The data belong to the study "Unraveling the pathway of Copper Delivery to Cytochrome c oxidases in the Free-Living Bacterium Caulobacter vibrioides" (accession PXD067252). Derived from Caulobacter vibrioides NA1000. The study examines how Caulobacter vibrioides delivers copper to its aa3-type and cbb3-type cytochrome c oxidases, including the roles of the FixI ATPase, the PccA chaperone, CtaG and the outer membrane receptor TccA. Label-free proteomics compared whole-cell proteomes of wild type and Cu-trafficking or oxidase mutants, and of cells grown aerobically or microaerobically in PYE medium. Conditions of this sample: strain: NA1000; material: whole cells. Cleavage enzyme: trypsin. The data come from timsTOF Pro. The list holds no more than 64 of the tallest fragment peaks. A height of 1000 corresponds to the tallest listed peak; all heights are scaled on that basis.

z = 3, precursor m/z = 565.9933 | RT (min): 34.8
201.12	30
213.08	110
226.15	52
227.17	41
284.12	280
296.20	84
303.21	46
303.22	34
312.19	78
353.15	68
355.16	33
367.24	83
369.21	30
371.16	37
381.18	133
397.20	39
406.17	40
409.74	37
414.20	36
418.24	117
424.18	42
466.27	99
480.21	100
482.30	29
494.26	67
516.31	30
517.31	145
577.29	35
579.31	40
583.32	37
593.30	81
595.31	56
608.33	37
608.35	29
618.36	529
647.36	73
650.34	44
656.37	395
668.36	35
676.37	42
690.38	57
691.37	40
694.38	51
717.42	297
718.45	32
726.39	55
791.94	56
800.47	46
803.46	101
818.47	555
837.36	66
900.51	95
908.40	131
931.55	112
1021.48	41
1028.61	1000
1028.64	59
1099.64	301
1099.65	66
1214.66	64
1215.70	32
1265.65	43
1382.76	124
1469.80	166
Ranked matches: {"LLSAPDAPITVTVDRK": "65%", "LISAPDAPITVTVDRK": "30%"}
The sequence fits with Ile and with Leu.
Matched peaks under the best match:
- int. LS, 201.12
- b2, 227.17
- int. APD, 284.12
- b3-H2O, 296.20
- y2, 303.22
- int. PIT, 312.19
- int. APDA, 355.16
- b4-H2O, 367.24
- int. SAPD, 371.16
- int. PDAP, 381.18
- y7++, 409.74
- y3, 418.24
- int. PDAPI, 494.26
- y4, 517.31
- b6-H2O, 579.31
- int. PDAPIT, 595.31
- y5, 618.36
- y12-H2O++, 647.36
- y12++, 656.37
- b7, 668.36
- y6, 717.42
- y14-H2O++, 726.39
- y15++, 791.94
- y7-H2O, 800.47
- y7, 818.47
- y8, 931.55
- y9, 1028.61
- y10, 1099.65
- y11, 1214.66
- y13, 1382.76
- y14, 1469.80